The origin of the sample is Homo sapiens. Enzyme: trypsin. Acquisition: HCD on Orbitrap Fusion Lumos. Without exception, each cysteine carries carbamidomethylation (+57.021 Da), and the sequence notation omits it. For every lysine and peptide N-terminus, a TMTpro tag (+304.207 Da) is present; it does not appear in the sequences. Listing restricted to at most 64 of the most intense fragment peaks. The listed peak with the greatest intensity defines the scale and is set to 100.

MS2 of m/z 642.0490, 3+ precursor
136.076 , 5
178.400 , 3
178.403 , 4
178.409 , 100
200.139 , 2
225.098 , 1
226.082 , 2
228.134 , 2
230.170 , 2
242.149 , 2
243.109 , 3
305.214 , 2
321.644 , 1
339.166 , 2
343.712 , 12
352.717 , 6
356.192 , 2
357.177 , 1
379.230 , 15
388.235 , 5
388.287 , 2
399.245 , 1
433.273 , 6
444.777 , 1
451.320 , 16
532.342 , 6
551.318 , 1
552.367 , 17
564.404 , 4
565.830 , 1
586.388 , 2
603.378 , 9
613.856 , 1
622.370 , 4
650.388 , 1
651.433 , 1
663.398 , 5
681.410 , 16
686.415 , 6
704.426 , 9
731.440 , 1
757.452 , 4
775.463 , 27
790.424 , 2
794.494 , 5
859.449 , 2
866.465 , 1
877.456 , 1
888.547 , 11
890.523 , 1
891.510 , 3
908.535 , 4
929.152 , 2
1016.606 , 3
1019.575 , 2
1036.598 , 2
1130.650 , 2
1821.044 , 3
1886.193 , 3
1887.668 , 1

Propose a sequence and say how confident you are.
QVATALQNLQ[Deamidated]TK
Estimated confidence: confident, 99%

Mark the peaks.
{"200.139": "int(NL-CO)", "228.134": "int(NL)", "242.149": "int(LQ)", "243.109": "int(QN)", "305.214": "cleaved tag", "356.192": "int(LQN)", "357.177": "int(NLQ[Deamidated])", "433.273": "b1", "451.320": "y1", "532.342": "b2", "552.367": "y2", "603.378": "b3", "663.398": "y3-H2O", "681.410": "y3", "686.415": "b4-H2O", "704.426": "b4", "757.452": "b5-H2O", "775.463": "b5", "794.494": "y4", "888.547": "b6", "890.523": "y5-H2O", "891.510": "y5-NH3", "908.535": "y5", "1016.606": "b7", "1019.575": "y6-NH3", "1036.598": "y6", "1130.650": "b8"}

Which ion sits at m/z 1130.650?
The signal at m/z 1130.650 is annotated b8: the first 8 residues (QVATALQN), charge 1+.

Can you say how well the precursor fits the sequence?
Calculated m/z: 642.0502; error: -1.8 ppm.